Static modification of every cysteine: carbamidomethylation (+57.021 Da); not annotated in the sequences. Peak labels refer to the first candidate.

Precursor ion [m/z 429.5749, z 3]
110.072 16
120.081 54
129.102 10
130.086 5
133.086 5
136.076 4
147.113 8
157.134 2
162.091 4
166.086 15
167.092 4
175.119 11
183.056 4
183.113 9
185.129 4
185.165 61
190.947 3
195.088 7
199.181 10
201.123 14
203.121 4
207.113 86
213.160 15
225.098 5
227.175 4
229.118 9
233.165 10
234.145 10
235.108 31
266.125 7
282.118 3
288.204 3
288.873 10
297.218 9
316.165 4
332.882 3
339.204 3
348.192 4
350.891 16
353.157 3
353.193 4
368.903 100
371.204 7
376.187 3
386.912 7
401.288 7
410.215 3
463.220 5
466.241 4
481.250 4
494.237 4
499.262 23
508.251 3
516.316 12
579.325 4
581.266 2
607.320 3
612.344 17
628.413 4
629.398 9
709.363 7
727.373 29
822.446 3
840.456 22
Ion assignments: 147.11 y_1 | 234.15 y_2 | 371.20 y_3 | 499.26 y_5 | 612.34 y_6 | 727.37 y_7 | 840.46 y_8 | 213.16 b_2 | 129.10 y_1-18 | 130.09 y_1-17 | 353.19 y_3-18 | 410.22 y_4-18 | 481.25 y_5-18 | 709.36 y_7-18 | 822.45 y_8-18 | 185.17 a_2 | 266.13 AGH internal | 282.12 GHS internal | 348.19 SFL internal | 353.16 AGHS internal | 376.19 FLD internal | 463.22 SFLD internal | 110.07 imm(H) | 120.08 imm(F)
Rank 1: LVSFLDLAGHSK
Confidence in the match: very high
PTMs: none
Formula: C59H95N15O17
Backbone bonds with an ion: 8 of 11
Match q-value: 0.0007

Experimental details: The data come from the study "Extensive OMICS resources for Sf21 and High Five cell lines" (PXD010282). Organisms in this study: Spodoptera frugiperda and Trichoplusia ni. Sample conditions: strain: Sf21; material: cells; extract: tryptic peptides, high pH reversed-phase prefractionated; method: MaxQuant Andromeda peak list, HCD FTMS. The digest was prepared with trypsin. Charge deconvolution was applied to those fragments whose charge was readable.